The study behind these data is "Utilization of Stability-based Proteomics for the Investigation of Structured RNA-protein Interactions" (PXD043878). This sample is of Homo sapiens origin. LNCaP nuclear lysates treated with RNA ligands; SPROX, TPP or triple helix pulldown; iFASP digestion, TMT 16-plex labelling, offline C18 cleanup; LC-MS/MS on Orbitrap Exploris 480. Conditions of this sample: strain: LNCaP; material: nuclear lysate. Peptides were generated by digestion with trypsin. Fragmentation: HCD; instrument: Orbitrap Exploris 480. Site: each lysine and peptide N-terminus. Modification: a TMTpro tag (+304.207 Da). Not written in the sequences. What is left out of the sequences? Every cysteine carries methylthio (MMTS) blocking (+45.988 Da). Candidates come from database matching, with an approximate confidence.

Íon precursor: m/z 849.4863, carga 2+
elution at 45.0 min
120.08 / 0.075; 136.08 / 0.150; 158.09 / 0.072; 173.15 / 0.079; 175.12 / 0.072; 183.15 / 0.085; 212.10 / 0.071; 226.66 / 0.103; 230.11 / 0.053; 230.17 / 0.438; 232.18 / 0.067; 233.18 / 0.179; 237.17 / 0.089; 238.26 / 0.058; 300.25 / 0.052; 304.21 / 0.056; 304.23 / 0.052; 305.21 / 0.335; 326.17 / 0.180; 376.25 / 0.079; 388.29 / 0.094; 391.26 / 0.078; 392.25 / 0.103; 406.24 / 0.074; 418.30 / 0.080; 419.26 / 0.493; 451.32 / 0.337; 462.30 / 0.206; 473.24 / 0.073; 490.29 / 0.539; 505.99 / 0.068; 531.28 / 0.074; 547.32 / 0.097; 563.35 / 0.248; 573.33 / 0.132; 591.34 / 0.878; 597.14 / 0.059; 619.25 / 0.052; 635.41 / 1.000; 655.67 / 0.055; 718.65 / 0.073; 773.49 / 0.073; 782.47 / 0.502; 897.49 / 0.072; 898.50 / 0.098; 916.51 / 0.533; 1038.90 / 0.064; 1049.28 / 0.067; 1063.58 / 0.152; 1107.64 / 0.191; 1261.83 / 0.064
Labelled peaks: y(1) +K (451.32); y(3) +PS (635.41); y(4) +F (782.47); y(5) +D (897.49); y(7) +PL (1107.64); b(1) +N (419.26); b(2) +A (490.29); b(3) +T (591.34); b(6) +PLD (916.51); b(7) +F (1063.58); b(3)-H2O (573.33); b(6)-H2O (898.50); a(1) (391.26); a(2) (462.30); a(3) (563.35); int. PLD (326.17); int. PLDF (473.24); immonium F (120.08); whole tag (305.21)
Rank 1: NATPLDFPSK (99%)
Chemical formula: C65[13C]14H126N14[15N]4O22; Intensity explained: 68%; Cleavages seen: 7 of 9; Measured neutral mass: 1696.958 Da; Cleavage: one end was not made by the enzyme